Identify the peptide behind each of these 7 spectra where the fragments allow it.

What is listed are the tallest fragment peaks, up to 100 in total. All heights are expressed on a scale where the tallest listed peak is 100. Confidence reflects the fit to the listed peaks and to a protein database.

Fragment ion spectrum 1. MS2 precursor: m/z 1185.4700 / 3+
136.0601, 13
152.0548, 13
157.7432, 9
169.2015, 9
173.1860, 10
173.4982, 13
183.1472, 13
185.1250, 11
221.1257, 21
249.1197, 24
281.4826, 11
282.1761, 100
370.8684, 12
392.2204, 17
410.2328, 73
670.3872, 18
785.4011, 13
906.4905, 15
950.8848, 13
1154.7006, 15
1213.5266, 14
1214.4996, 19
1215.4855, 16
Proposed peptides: unassigned

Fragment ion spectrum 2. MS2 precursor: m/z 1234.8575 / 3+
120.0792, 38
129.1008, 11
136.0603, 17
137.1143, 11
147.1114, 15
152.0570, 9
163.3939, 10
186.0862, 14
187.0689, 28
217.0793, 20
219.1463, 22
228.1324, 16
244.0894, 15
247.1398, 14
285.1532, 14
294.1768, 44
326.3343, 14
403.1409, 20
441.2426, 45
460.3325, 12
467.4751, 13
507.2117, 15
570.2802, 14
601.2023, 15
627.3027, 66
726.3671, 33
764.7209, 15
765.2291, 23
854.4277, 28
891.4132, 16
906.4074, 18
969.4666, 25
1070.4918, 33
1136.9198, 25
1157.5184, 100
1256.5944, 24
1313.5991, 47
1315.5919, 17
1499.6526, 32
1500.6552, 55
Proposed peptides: none found

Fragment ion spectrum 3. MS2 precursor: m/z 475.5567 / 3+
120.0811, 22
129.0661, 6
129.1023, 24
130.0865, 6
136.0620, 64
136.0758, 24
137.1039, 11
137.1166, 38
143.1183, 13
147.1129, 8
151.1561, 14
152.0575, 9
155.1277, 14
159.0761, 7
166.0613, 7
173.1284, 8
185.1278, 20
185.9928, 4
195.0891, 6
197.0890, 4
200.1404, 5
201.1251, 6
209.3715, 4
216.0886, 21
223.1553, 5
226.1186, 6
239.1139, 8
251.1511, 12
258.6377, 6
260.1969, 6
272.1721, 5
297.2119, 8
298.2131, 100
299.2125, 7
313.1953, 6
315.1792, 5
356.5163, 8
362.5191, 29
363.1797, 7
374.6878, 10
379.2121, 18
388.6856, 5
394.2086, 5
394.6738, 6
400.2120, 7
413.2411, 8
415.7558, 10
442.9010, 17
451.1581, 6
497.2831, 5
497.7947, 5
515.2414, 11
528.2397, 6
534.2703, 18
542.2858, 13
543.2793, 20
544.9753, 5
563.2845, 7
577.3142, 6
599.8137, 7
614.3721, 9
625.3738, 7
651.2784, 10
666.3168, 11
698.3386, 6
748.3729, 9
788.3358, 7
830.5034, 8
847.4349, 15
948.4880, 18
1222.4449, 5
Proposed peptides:
  GALHTVS(ph)HEDIR(+10) - firm
Cleavages seen: 6 of 11
Assigned peaks: y1 +R(+10) (185.1278) | y2 +I (298.2131) | y3 +D (413.2411) | y4 +E (542.2858) | b2 +GA (129.0661) | b4 +LH (379.2121) | y6-H3PO4 (748.3729) | y6-H3PO4^2 (374.6878) | y7-H3PO4 (847.4349) | y8-H3PO4 (948.4880) | y9-H3PO4^2 (543.2793) | y10-H3PO4^2 (599.8137) | b10-H3PO4^2 (515.2414) | precursor-H3PO4^3 (442.9010) | y2 13C (299.2125)

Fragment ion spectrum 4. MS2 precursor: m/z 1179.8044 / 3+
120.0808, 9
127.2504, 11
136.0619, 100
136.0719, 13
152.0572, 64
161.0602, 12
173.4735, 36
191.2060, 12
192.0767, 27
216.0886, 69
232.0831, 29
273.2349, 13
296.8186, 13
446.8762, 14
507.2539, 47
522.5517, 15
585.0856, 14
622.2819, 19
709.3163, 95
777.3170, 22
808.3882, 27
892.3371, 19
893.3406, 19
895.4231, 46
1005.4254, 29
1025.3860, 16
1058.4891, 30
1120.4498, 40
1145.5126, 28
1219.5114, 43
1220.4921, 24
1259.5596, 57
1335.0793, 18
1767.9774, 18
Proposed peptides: not identified

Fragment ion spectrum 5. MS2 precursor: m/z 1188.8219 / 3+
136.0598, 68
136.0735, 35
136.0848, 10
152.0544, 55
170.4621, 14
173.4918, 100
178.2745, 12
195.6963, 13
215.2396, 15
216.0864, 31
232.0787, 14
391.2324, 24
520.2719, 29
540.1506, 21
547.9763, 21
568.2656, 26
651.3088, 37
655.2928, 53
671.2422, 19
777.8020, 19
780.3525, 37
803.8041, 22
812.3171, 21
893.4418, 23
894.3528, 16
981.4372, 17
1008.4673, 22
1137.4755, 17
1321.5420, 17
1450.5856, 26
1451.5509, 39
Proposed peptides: unidentified

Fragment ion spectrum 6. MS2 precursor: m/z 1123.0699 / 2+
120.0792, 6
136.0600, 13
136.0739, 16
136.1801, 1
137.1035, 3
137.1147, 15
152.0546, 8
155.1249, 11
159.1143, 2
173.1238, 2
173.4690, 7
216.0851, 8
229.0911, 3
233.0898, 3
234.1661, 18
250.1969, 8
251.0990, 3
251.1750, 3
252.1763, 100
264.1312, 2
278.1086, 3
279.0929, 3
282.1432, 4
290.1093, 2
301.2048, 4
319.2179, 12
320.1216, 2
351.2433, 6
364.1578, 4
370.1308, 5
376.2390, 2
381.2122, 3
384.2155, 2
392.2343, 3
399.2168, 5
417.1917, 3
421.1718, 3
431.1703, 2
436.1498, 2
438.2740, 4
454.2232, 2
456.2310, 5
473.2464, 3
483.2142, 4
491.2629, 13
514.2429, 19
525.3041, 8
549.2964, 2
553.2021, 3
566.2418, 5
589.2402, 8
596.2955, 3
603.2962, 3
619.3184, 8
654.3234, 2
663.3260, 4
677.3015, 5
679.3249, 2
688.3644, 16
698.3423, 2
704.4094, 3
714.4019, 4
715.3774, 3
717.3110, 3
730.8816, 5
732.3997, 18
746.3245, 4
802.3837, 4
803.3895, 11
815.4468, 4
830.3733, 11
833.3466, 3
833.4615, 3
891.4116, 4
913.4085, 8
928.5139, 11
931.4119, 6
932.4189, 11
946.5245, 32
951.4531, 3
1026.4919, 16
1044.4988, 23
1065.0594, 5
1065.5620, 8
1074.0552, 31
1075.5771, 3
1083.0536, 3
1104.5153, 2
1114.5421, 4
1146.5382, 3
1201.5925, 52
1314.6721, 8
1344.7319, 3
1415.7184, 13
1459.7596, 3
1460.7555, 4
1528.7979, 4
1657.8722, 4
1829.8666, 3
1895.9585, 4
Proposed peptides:
  K(+8)LS(ph)GDQITLPTTVDYSSVPK(+8) - firm
Cleavages seen: 14 of 19
Assigned peaks: y1 +K(+8) (155.1249) | y2 +P (252.1763) | y3 +V (351.2433) | y4 +S (438.2740) | y5 +S (525.3041) | y6 +Y (688.3644) | y7 +D (803.3895) | y11 (1201.5925) | y12 +L (1314.6721) | y13 +T (1415.7184) | y14 +I (1528.7979) | b2 +K(+8)L (250.1969) | b3 +S(ph) (417.1917) | b5 +GD (589.2402) | b7 +QI (830.3733) | b8 +T (931.4119) | b9 +L (1044.4988) | y1-H2O (137.1147) | y2-H2O (234.1661) | b3-H3PO4 (319.2179) | b4-H3PO4 (376.2390) | b5-H3PO4 (491.2629) | b6-H3PO4 (619.3184) | b7-H3PO4 (732.3997) | b8-H3PO4 (833.4615) | b8-H2O (913.4085) | b9-H3PO4 (946.5245) | b9-H2O (1026.4919) | b12-H2O^2 (663.3260) | b13-H3PO4 (1344.7319) | b14-H3PO4 (1459.7596) | b18-H3PO4 (1895.9585) | a7 (802.3837) | precursor-H3PO4^2 (1074.0552) | precursor-NH3^2 (1114.5421) | int. YS-H2O (233.0898) | int. YS (251.0990) | int. DY (279.0929) | int. PTTV (399.2168) | int. PTTVD (514.2429) | int. PTTVDY (677.3015) | Imm-Y (136.0739) | b14-H3PO4 13C (1460.7555)

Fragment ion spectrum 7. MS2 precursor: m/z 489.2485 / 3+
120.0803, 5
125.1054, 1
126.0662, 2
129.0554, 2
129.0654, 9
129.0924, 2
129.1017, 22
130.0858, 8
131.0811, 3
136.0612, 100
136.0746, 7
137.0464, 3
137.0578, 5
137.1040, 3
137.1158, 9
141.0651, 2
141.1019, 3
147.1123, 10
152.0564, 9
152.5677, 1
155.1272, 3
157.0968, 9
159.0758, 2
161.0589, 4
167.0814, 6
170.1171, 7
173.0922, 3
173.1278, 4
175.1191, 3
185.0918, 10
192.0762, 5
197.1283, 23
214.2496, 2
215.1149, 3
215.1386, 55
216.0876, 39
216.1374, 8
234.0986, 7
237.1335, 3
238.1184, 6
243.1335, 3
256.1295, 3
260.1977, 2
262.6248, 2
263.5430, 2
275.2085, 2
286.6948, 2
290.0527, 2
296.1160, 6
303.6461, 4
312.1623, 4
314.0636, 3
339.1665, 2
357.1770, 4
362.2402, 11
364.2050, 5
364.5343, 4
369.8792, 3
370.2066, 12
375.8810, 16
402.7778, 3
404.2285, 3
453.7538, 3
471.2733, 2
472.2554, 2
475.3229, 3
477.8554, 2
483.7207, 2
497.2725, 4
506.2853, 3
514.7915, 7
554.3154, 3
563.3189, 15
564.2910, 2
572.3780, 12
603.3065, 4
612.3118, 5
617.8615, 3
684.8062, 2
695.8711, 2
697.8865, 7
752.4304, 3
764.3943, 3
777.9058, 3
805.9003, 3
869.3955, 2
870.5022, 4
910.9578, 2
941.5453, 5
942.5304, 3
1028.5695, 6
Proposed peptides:
  EIPSATQS(ph)PISKK - fair
  EIPSAT(ph)QSPISKK - speculative
Localization is not certain.
Assigned peaks for the leading candidate: y1 +K (147.1123) | y2 +K (275.2085) | y3 +S (362.2402) | y4 +I (475.3229) | y5 +P (572.3780) | y5^2 (286.6948) | y11^2 (612.3118) | b2 +EI (243.1335) | y1-H2O (129.1017) | y1-NH3 (130.0858) | y8-H3PO4 (870.5022) | y9-H3PO4 (941.5453) | y9-H3PO4^2 (471.2733) | y10-H3PO4 (1028.5695) | y10-H3PO4^2 (514.7915) | y11-H3PO4^2 (563.3189) | y11-H2O^2 (603.3065) | a2 (215.1386) | int. PSA-H2O (238.1184) | int. PSA (256.1295) | int. PSAT (357.1770)

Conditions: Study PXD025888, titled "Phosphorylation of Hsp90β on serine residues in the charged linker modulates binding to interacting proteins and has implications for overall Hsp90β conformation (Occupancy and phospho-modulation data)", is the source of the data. The sample material stems from Homo sapiens. MS used: Orbitrap Fusion.